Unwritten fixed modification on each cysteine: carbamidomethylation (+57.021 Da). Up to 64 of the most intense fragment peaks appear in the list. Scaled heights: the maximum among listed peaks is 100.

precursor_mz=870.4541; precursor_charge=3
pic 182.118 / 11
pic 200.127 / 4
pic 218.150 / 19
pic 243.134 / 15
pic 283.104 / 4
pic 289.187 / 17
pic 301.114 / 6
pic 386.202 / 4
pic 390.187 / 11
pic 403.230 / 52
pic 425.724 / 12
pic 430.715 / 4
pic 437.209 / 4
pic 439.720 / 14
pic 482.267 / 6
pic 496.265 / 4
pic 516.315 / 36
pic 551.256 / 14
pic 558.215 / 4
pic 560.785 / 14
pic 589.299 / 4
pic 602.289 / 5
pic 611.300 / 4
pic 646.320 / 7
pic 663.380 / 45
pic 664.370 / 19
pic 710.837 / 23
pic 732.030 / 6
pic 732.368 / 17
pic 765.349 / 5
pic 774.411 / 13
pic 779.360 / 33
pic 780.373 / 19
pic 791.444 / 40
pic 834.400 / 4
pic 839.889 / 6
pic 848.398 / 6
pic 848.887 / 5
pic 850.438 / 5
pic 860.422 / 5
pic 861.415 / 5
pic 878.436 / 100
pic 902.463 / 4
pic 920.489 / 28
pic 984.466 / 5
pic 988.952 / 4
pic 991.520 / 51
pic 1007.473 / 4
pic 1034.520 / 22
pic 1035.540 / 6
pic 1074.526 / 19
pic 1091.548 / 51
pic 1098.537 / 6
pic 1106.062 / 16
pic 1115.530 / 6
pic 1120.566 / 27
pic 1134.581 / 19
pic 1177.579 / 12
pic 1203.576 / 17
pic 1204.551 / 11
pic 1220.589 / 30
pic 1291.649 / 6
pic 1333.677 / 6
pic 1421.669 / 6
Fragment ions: y2 +AK 218.150, y3 +A 289.187, y4 +N 403.230, y5 +I 516.315, y6 +F 663.380, y7 +Q 791.444, y8 +E 920.489, y9 +N 1034.520, y10 +G 1091.548, y11 +E 1220.589, y12 +L 1333.677, y4-17 386.202, y7-17 774.411, y8-18 902.463, y10-17 1074.526, y11-17 1203.576, y11-17^2 602.289, int IE 243.134, int EGN-18 283.104, int EGN 301.114
Top candidate: QVRLGEHNIEVLEGNEQFINAAK picked at isotope +1
Match probability: 70%
Runners-up: QVRLGEHN[Deamidated]IEVLEGNEQFINAAK (prob. 20%)

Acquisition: Sample organism: Homo sapiens. Ions fragmented via HCD.